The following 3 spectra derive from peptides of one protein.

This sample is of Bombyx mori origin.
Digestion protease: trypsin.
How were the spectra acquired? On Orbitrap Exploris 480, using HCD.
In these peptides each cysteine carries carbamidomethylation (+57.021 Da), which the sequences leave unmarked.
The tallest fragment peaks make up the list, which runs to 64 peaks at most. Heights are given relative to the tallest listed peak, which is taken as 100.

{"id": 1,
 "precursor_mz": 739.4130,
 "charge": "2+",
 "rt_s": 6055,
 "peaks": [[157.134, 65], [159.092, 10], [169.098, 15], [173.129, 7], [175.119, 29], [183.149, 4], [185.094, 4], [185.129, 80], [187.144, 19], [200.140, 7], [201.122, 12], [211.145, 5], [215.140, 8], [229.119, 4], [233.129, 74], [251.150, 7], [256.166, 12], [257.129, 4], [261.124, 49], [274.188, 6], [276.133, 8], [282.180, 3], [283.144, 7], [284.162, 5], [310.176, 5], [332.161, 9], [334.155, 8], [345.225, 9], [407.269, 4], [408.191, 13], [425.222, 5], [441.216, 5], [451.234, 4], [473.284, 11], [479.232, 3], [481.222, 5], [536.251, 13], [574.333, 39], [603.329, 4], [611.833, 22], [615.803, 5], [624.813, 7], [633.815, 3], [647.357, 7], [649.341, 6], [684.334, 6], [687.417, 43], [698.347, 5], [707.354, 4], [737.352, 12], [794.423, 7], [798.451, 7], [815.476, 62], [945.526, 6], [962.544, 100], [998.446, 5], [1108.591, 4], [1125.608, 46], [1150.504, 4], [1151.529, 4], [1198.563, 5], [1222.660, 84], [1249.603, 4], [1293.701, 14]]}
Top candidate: ALAPYFQLTQAVR
Certainty: 99%
What each peak is:
  157.134 a2
  169.098 int(AP)
  175.119 y1
  185.129 b2
  187.144 int(LT-CO)
  215.140 int(LT)
  233.129 int(PY-CO)
  256.166 b3
  261.124 int(PY)
  274.188 y2
  276.133 int(FQ)
  282.180 int(LAP)
  332.161 int(APY)
  345.225 y3
  408.191 int(PYF)
  473.284 y4
  479.232 int(APYF)
  536.251 int(PYFQ)
  574.333 y5
  611.833 y10^2
  647.357 y11^2
  687.417 y6
  798.451 y7-NH3
  815.476 y7
  945.526 y8-NH3
  962.544 y8
  1108.591 y9-NH3
  1125.608 y9
  1222.660 y10
  1293.701 y11

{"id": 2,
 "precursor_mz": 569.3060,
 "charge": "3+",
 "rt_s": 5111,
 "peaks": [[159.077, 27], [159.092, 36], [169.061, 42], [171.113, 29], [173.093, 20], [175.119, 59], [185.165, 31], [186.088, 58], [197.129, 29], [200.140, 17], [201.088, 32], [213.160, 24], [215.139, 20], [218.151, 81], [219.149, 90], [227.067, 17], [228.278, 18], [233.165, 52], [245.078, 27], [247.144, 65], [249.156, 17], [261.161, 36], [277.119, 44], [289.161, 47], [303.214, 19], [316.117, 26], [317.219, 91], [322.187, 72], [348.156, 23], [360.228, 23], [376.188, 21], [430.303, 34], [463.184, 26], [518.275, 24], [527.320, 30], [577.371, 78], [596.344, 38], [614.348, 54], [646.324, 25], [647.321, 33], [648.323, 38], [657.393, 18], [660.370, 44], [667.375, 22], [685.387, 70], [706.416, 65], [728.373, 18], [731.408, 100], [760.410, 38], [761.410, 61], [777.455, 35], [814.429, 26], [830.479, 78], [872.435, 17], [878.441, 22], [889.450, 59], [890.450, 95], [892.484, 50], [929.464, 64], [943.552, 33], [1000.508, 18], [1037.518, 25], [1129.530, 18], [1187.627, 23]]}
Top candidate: KLGLDSAEDAEFIVAK
Certainty: 99%
What each peak is:
  200.140 y2-H2O
  218.151 y2
  316.117 int(AED)
  317.219 y3
  348.156 int(AEF)
  360.228 int(FIV)
  430.303 y4
  463.184 int(DAEF)
  527.320 b5
  577.371 y5
  596.344 b6-H2O
  614.348 b6
  657.393 a7
  667.375 b7-H2O
  685.387 b7
  706.416 y6
  760.410 y7-NH3
  777.455 y7
  814.429 b8
  892.484 y8
  929.464 b9
  1000.508 b10
  1129.530 b11
Likely interfering peptide: GQFSTDELVAEVEKR, charge 3, m/z 569.95; its peaks: y1 175.119, b2 186.088, y2 303.214, y5 660.370, y6 731.408, y7 830.479, y10 1187.627

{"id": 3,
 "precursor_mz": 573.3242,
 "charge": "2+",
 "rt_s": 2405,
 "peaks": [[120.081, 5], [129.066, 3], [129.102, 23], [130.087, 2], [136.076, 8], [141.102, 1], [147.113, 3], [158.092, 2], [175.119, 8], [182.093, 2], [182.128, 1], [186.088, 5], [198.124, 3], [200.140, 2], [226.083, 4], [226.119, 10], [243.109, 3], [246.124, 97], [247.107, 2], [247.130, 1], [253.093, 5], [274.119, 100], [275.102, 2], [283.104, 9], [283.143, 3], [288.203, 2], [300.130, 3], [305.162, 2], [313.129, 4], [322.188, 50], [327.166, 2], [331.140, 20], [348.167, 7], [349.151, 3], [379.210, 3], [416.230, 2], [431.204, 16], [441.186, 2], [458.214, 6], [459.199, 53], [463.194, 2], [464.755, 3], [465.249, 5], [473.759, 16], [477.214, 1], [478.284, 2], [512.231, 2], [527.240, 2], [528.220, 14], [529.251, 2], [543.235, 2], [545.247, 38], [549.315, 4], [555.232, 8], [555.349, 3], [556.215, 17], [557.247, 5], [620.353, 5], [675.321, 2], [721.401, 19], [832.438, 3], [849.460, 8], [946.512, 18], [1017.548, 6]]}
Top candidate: KAPQTAAVGFR
Certainty: 99%
What each peak is:
  120.081 immonium F
  158.092 y1-NH3
  175.119 y1
  182.128 b2-H2O
  200.140 b2
  305.162 y2-NH3
  322.188 y2
  327.166 int(PQT)
  379.210 y3
  416.230 y8-H2O^2
  464.755 y9-H2O^2
  465.249 y9-NH3^2
  473.759 y9^2
  549.315 y5
  620.353 y6
  721.401 y7
  832.438 y8-NH3
  849.460 y8
  946.512 y9
  1017.548 y10

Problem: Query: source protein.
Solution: PCI domain-containing protein (101746211, A0A8R2AR52).

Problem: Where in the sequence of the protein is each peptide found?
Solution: KAPQTAAVGFR (275-285), ALAPYFQLTQAVR (316-328), KLGLDSAEDAEFIVAK (385-400).

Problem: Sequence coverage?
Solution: 8%, that is 40 of 494 residues.